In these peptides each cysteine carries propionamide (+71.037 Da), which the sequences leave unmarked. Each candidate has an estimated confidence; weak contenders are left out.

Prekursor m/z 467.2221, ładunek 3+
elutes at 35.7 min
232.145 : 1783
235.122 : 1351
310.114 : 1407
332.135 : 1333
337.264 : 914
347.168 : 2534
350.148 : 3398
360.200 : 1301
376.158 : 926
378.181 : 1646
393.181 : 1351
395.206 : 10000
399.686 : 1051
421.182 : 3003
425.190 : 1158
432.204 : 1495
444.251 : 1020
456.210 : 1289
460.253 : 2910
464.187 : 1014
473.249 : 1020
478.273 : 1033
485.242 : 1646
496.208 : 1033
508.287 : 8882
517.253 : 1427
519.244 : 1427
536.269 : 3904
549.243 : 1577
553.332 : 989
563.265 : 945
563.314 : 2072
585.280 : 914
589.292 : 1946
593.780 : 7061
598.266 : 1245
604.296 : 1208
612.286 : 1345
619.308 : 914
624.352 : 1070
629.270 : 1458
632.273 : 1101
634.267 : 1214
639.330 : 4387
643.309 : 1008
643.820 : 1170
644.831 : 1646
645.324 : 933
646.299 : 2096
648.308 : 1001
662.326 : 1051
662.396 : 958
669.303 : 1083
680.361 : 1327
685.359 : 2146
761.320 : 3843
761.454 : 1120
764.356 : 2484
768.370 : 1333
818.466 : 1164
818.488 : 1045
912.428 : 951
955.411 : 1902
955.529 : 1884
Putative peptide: DPHAPNEMLYGR, probability 99%
Modified residues: none
Theoretical neutral mass: 1398.6350 Da
Cleavages seen: 6 of 11
Protein match: Glutathione S-transferase LANCL1 (LANCL1, O43813)
Residues: 144-155
Organism: Homo sapiens
Termini: one end was not made by the enzyme
Order not fixed by the main ion series: D1-H3, P5-N6, Y10-R12
Assigned peaks: y3+ 395.206 | y4+ 508.287 | y5+ 639.330 | y6+ 768.370 | b3+ 350.148 | b4+ 421.182 | b6+ 632.273 | b7+ 761.320 | y3-NH3+ 378.181 | y10-H2O++ 585.280 | b3-H2O+ 332.135 | int PHAPN 517.253

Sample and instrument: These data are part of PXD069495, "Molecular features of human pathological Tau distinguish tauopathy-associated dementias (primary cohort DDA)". This sample is of Homo sapiens origin. The digest was prepared with trypsin. Data were collected on timsTOF Pro.